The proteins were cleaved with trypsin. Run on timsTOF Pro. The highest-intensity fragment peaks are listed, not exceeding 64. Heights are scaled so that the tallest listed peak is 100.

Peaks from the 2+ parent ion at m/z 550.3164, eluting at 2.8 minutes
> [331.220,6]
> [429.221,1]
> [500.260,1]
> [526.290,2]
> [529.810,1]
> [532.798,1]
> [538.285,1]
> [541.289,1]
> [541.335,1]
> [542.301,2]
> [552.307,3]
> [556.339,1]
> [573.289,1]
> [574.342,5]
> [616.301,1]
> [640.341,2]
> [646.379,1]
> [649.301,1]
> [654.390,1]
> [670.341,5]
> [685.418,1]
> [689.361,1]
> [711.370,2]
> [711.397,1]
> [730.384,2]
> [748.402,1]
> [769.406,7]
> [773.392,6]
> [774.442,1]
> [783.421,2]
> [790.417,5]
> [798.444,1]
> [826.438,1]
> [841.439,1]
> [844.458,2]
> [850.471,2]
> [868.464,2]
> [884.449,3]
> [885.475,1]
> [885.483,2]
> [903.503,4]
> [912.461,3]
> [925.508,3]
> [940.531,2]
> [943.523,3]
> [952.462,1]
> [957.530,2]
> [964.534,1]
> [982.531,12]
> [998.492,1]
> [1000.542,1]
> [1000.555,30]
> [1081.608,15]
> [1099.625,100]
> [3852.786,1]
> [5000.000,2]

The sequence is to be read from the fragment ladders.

The precursor sits at m/z 550.3164 with charge 2+, so the neutral mass is 1098.618 Da.

y ladder as read from the C-terminus, with water plus a proton (19.018) as the base:
y2 331.220: +312.202 = perhaps R + R
y4 574.342: +243.122 = a gap, perhaps D + K, or R + S
y5 689.361: +115.019 = D
y6 790.417: +101.056 = T
y7 903.503: +113.086 = L/I
y8 1000.555: +97.052 = P
Mass difference, last y ion to MH+: 99.07 = V

Take a proton (1.007) as the start and read the b series from the N-terminus:
b? 526.290: +525.283 = unidentified residues
b? 654.390: +128.100 = K
b? 769.406: +115.016 = D
b? 925.508: +156.102 = R
From the last b ion to the whole peptide (MH+, less water): 156.11 = R

Match = VPLTDKDRR, mass (calc.) = 1098.615 Da. Note that the steps do not separate L from I.

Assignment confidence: high, 99%
Fragment annotation:
331.220  y(2)
574.342  y(4)
689.361  y(5)
790.417  y(6)
903.503  y(7)
1000.555  y(8)
526.290  b(5)
654.390  b(6)
769.406  b(7)
925.508  b(8)
429.221  y(3)-NH3
556.339  y(4)-H2O
773.392  y(6)-NH3
885.483  y(7)-H2O
982.531  y(8)-H2O
1099.625  prec
670.341  int. PLTDKD